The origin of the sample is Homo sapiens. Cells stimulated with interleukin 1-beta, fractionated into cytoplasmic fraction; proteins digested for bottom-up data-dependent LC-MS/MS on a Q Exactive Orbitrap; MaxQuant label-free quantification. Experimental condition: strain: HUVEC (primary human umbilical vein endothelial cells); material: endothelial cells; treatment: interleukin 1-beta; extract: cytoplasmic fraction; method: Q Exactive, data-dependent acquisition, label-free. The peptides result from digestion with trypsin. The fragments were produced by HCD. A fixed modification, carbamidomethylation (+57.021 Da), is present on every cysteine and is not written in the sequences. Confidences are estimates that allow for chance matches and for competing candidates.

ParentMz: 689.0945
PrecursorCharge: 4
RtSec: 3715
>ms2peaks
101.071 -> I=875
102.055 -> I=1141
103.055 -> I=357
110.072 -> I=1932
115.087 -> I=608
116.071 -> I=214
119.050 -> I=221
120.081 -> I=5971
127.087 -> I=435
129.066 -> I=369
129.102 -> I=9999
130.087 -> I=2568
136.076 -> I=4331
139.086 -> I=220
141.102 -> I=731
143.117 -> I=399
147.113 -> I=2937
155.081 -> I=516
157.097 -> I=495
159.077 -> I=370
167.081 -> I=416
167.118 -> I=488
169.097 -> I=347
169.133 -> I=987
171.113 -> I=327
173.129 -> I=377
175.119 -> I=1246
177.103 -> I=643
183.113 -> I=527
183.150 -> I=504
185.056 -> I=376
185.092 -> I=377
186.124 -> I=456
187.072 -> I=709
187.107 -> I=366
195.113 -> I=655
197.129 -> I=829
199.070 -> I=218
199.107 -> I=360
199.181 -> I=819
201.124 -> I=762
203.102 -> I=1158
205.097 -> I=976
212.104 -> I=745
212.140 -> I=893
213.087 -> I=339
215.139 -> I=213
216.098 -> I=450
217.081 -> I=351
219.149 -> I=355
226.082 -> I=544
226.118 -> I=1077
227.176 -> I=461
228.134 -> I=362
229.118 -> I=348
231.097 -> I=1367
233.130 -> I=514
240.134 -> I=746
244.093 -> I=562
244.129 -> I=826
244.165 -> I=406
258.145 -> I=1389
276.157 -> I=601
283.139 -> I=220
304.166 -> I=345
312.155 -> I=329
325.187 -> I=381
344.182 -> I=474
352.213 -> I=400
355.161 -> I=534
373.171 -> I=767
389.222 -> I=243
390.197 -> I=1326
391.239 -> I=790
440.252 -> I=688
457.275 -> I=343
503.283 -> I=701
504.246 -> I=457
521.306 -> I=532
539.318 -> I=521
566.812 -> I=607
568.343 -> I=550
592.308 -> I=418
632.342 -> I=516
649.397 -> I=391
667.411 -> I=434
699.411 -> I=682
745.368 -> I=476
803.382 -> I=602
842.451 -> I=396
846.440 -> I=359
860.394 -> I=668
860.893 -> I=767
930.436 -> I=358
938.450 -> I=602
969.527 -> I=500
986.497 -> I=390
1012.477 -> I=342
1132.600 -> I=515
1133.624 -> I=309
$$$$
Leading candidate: KM(ox)IDKVFGVDDNQDYNRPVINEK [high]
PTMs: oxidation on M2; Precursor error: -0.0 ppm; Explained intensity: 52%; Residues the ladder does not order: K1-I3, V6-F7, G8-V9, N12-D14, Y15-R17, P18-V19
Ions assigned: imm Q 101.071, imm E 102.055, imm F 120.081, y1-18 129.102, y1-17 130.087, imm Y 136.076, y1 147.113, b3^2+ 195.113, b2-64 212.140, y2-18 258.145, y2 276.157, internal VFG 304.166, y3-17 373.171, b3 389.222, y3 390.197, b4-64 440.252, y4 503.283, b4 504.246, y9^2+ 566.812, b5-64 568.343, b5 632.342, b6-64 667.411, y6 699.411, y12^2+ 745.368, y14^2+ 860.394, y14^2+ isotope 860.893, y16^2+ 938.450, y9 1132.600